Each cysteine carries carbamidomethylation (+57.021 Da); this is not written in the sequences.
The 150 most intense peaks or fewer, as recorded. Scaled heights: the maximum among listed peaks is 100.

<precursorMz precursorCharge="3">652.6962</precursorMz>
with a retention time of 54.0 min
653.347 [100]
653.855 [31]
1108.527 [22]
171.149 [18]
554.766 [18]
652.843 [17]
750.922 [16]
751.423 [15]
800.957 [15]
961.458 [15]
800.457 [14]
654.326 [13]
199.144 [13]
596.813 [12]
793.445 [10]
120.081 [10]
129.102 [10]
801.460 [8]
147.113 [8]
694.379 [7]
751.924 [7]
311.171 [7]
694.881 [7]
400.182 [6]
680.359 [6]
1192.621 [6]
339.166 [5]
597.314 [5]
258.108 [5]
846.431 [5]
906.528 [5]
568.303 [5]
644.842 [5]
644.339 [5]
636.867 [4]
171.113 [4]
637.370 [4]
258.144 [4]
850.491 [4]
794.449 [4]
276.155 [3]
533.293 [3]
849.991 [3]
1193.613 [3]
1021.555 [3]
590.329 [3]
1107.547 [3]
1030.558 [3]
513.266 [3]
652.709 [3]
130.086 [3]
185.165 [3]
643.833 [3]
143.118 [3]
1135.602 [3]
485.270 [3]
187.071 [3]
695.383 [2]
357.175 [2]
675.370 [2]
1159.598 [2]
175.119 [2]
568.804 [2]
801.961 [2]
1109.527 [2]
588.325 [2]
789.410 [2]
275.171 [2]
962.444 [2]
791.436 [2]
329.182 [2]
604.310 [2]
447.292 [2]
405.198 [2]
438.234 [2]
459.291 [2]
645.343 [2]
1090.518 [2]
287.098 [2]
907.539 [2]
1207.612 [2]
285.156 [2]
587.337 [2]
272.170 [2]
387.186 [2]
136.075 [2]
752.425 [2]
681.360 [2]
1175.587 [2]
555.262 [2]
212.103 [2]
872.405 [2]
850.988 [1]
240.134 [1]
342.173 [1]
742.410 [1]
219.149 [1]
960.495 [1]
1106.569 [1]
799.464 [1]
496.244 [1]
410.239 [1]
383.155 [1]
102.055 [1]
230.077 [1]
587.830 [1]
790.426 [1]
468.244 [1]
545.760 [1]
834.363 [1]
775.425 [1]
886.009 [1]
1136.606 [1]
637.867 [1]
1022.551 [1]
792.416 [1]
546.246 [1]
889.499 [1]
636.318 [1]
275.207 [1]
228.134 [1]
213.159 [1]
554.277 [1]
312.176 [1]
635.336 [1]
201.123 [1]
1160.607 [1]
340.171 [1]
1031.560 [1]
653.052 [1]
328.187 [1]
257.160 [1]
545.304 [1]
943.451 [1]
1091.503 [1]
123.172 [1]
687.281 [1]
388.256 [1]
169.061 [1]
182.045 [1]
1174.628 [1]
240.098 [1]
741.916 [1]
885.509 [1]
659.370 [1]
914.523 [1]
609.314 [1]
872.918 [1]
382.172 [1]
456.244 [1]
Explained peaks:
147.11,y1
275.21,y2
447.29,y4
659.37,y6
587.34,y11 2+
636.87,y12 2+
694.38,y13 2+
750.92,y14 2+
800.46,y15 2+
849.99,y16 2+
885.51,y17 2+
187.07,b2
258.11,b3
357.18,b4
456.24,b5
129.10,y1-H2O
130.09,y1-NH3
741.92,y14-H2O 2+
742.41,y14-NH3 2+
169.06,b2-H2O
240.10,b3-H2O
339.17,b4-H2O
438.23,b5-H2O
102.06,a1
329.18,a4
340.17,b4-H2O 13C
637.37,y12 2+ 13C
637.87,y12 2+ 13C2
694.88,y13 2+ 13C
695.38,y13 2+ 13C2
751.42,y14 2+ 13C
751.92,y14 2+ 13C2
752.43,y14 2+ 13C3
800.96,y15 2+ 13C
801.46,y15 2+ 13C2
801.96,y15 2+ 13C3
850.49,y16 2+ 13C
850.99,y16 2+ 13C2
886.01,y17 2+ 13C
Likeliest peptide: EGAVVIDVGTTRVPDATKK - 0.99
Modifications: none; Molecular formula: C84H146N24O29; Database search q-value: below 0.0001

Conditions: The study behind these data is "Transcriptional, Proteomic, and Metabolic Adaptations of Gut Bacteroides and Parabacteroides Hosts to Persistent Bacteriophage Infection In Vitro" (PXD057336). The proteins underwent trypsin digestion. The peptide ions were fragmented by HCD; the mass spectrometer was Orbitrap Exploris 480.